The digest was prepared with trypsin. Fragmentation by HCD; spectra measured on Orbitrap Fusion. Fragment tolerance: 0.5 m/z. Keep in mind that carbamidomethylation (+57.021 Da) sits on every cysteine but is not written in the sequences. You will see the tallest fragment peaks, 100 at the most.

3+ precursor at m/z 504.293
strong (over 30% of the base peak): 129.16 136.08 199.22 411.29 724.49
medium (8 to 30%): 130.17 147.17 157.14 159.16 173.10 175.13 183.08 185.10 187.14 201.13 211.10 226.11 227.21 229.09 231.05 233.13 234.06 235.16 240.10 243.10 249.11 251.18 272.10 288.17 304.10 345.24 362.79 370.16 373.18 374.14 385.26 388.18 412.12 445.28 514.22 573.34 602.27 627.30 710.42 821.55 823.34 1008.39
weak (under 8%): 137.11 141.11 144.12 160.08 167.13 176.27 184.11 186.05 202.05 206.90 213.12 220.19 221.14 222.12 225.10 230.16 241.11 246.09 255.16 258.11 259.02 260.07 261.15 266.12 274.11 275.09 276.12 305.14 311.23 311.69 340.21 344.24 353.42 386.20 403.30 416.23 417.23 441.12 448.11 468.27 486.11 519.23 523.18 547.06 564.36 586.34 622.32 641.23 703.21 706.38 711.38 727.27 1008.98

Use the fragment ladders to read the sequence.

The 3+ precursor at m/z 504.293 corresponds to a neutral mass of 1509.857 Da.

y series | from C-terminus | start H2O + H+ (19.018):
y1 147.17: +128.15 = K/Q
y2 246.09: +98.92 = V
y 374.14: +128.05 = a gap that could be K/Q, or A + G
y 445.28: +71.14 = A
y 573.34: +128.06 = K/Q
y 710.42: +137.08 = H
y 823.34: +112.92 = L/I
y 1008.39: +185.05 = a gap that could be A + N, or G + K/Q
Difference between MH+ and the last y ion: 502.47 = an open gap

In the b series, reading runs from the N-terminus and begins at a proton (1.007):
b2 227.21: +226.20 = a gap that could be E + P, or L/I + L/I
b3 340.21: +113.00 = L/I

b 340.21 plus y 1008.39 differs from the neutral mass plus two protons by 163.27 = Y

From these steps alone: [226.20]LY[185.05]LH(K/Q)A[128.05]V(K/Q). Each L may be isoleucine.

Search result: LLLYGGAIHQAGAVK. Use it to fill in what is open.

Gap 226.20 -> LL (226.168)
Gap 185.05 -> GGA (185.080)
Gap 128.05 -> GA (128.059)
Peptide mass: 1509.867 Da (calculated).

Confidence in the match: 99%
Fragment annotation:
y1+	147.17
y2+	246.09
y3++	159.16
y4+	374.14
y5+	445.28
y6+	573.34
y7+	710.42
y8+	823.34
y11+	1008.39
y12++	586.34
b2+	227.21
b3+	340.21
y1-H2O+	129.16
y2-NH3+	229.09
a2+	199.22
imm Y	136.08
y7+ isotope	711.38